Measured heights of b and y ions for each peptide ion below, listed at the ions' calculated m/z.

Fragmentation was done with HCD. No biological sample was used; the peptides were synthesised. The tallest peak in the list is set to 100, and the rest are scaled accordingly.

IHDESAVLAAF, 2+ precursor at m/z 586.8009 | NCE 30
166.09|51% [y1]
237.12|32% [y2]
251.15|5% [b2]
308.16|4% [y3]
327.15|2% [b6^2+]
376.68|14% [b7^2+]
433.22|34% [b8^2+]
468.74|11% [b9^2+]
495.22|4% [b4]
582.25|2% [b5]
653.29|26% [b6]
752.36|100% [b7]
865.44|42% [b8]
936.48|27% [b9]
1007.52|8% [b10]

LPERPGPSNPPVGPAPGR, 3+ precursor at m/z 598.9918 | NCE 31
175.12|2% [y1]
211.14|2% [b2]
249.15|3% [y5^2+]
277.66|2% [y6^2+]
329.19|6% [y3]
375.72|12% [y8^2+]
400.23|2% [y4]
417.73|1% [b8^2+]
424.24|100% [y9^2+]
474.75|17% [b9^2+]
496.29|4% [b4]
497.28|24% [y5]
523.27|9% [b10^2+]
554.30|45% [y6]
571.80|5% [b11^2+]
621.34|2% [b12^2+]
649.85|2% [b13^2+]
650.36|5% [b6]
653.37|19% [y7]
728.39|3% [y15^2+]
750.43|60% [y8]
792.92|6% [y16^2+]
834.45|4% [b8]
841.44|22% [y17^2+]
847.48|18% [y9]
948.49|55% [b9]
1241.66|1% [b12]

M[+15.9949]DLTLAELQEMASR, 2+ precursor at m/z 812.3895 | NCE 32
175.12|8% [y1]
262.15|8% [y2]
263.07|60% [b2]
333.19|8% [y3]
376.15|45% [b3]
464.23|18% [y4]
477.20|16% [b4]
593.27|11% [y5]
661.32|3% [b6]
721.33|23% [y6]
790.37|2% [b7]
834.41|36% [y7]
963.46|51% [y8]
1034.49|100% [y9]
1147.58|64% [y10]
1248.63|74% [y11]
1361.71|10% [y12]
1476.74|4% [y13]

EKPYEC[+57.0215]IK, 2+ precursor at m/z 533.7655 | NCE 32
147.11|3% [y1]
258.14|1% [b2]
260.20|1% [y2]
405.20|29% [y6^2+]
420.23|7% [y3]
469.24|4% [y7^2+]
549.27|8% [y4]
712.33|10% [y5]
809.39|100% [y6]

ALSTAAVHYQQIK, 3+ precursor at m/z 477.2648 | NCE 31
147.11|17% [y1]
185.13|32% [b2]
260.20|8% [y2]
272.16|3% [b3]
388.26|5% [y3]
408.72|26% [y6^2+]
458.26|11% [y7^2+]
493.77|18% [y8^2+]
516.31|9% [y4]
529.29|33% [y9^2+]
579.82|23% [y10^2+]
623.33|100% [y11^2+]
642.34|1% [b12^2+]
679.38|31% [y5]
679.88|4% [y12^2+]
816.44|48% [y6]
915.50|16% [y7]
1057.58|8% [y9]

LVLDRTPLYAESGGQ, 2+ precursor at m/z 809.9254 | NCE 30
147.08|100% [y1]
204.10|74% [y2]
213.16|29% [b2]
261.12|41% [y3]
348.15|88% [y4]
477.19|19% [y5]
536.31|14% [b9^2+]
548.23|36% [y6]
571.83|15% [b10^2+]
597.37|16% [b5]
636.35|7% [b11^2+]
698.42|40% [b6]
711.29|25% [y7]
736.89|6% [b14^2+]
908.56|52% [b8]
921.43|21% [y9]
1071.62|91% [b9]
1142.66|63% [b10]
1271.70|82% [b11]
1293.61|10% [y12]
1358.73|30% [b12]
1406.69|18% [y13]
1415.75|22% [b13]
1472.77|25% [b14]

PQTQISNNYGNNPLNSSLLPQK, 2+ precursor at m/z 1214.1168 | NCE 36
147.11|4% [y1]
226.12|90% [b2]
275.17|11% [y2]
327.17|22% [b3]
372.22|100% [y3]
455.22|27% [b4]
485.31|18% [y4]
568.31|15% [b5]
598.39|1% [y5]
655.34|4% [b6]
685.42|5% [y6]
769.38|4% [b7]
772.46|7% [y7]
883.43|4% [b8]
886.50|5% [y8]
1046.49|3% [b9]
1096.64|11% [y10]
1217.55|2% [b11]
1331.60|5% [b12]
1381.74|4% [y13]

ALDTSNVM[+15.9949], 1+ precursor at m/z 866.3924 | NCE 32
166.05|76% [y1]
185.13|24% [b2]
265.12|100% [y2]
300.16|41% [b3]
379.16|31% [y3]
401.20|45% [b4]
466.20|40% [y4]
488.24|14% [b5]
567.24|53% [y5]
602.28|28% [b6]
682.27|3% [y6]
701.35|51% [b7]

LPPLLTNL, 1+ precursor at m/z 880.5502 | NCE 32
211.14|45% [b2]
246.14|4% [y2]
308.20|54% [b3]
347.19|3% [y3]
421.28|83% [b4]
460.28|2% [y4]
534.36|43% [b5]
635.41|13% [b6]
670.41|17% [y6]
749.46|18% [b7]
767.47|100% [y7]

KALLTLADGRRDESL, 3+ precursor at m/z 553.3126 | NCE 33
132.10|8% [y1]
200.14|9% [b2]
219.13|3% [y2]
313.22|6% [b3]
416.72|87% [y7^2+]
426.31|3% [b4]
474.23|2% [y8^2+]
509.75|3% [y9^2+]
527.36|2% [b5]
566.29|6% [y10^2+]
616.82|35% [y11^2+]
640.44|2% [b6]
673.36|49% [y12^2+]
729.90|73% [y13^2+]
765.42|100% [y14^2+]
826.50|3% [b8]
832.43|3% [y7]

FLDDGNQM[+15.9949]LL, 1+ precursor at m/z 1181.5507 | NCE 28
245.19|15% [y2]
261.16|11% [b2]
376.19|11% [b3]
392.22|33% [y3]
491.21|22% [b4]
520.28|38% [y4]
548.24|15% [b5]
662.28|46% [b6]
790.34|100% [b7]
806.37|8% [y7]
921.40|21% [y8]
937.37|93% [b8]
1050.46|57% [b9]

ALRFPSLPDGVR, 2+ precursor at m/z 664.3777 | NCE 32
175.12|26% [y1]
185.13|8% [b2]
331.21|100% [y3]
341.23|21% [b3]
420.73|2% [y8^2+]
494.27|4% [y9^2+]
527.79|1% [b10^2+]
543.29|8% [y5]
572.32|2% [y10^2+]
656.37|4% [y6]
672.38|2% [b6]
743.40|4% [y7]
785.47|16% [b7]
840.46|32% [y8]
987.53|21% [y9]
997.55|66% [b9]
1054.57|6% [b10]
1153.64|5% [b11]

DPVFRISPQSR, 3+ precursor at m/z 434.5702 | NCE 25
213.09|10% [b2]
244.13|11% [y4^2+]
262.15|3% [y2]
287.65|2% [y5^2+]
312.16|4% [b3]
390.21|4% [y3]
408.22|3% [b7^2+]
422.24|7% [y7^2+]
487.26|23% [y4]
495.78|87% [y8^2+]
545.31|100% [y9^2+]
574.29|4% [y5]
593.84|13% [y10^2+]
615.32|2% [b5]
687.38|2% [y6]
728.41|1% [b6]
815.44|2% [b7]